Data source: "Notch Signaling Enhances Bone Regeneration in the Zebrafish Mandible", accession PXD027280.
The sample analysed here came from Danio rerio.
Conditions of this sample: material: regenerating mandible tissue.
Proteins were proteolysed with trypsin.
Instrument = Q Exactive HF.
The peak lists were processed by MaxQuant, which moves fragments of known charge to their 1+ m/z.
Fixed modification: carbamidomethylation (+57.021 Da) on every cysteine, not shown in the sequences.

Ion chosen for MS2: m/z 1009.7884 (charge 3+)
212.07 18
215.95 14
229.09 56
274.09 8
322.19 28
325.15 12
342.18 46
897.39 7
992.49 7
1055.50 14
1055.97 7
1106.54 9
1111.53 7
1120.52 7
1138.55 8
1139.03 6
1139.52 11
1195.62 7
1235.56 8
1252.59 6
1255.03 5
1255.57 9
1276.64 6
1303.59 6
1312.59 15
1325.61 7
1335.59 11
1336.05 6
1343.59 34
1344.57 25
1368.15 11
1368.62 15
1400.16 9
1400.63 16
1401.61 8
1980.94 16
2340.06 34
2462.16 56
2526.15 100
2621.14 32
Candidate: NNLCGETEEEQTRVDILENQAM(ox)DFR (90%)
Molecular formula: C122H195N37O49S2
Precursor mass error: +2.9 ppm
Protein: glutathione transferase (gstm.3, B8JIS5)
Location: 84-108
Species: Danio rerio
Observed mass: 3026.343 Da
Stretches of unproven order: G5-E6, T7-E8, E10-I16, L17-E18, N19-D23, F24-R25
Identified fragments:
322.19,y2
897.39,y7
1139.52,y9
1980.94,y16
1055.50,y17++
2340.06,y19
2526.15,y21
1343.59,y22++
229.09,b2
342.18,b3
2462.16,y21-CH4SO
212.07,b2-NH3
325.15,b3-NH3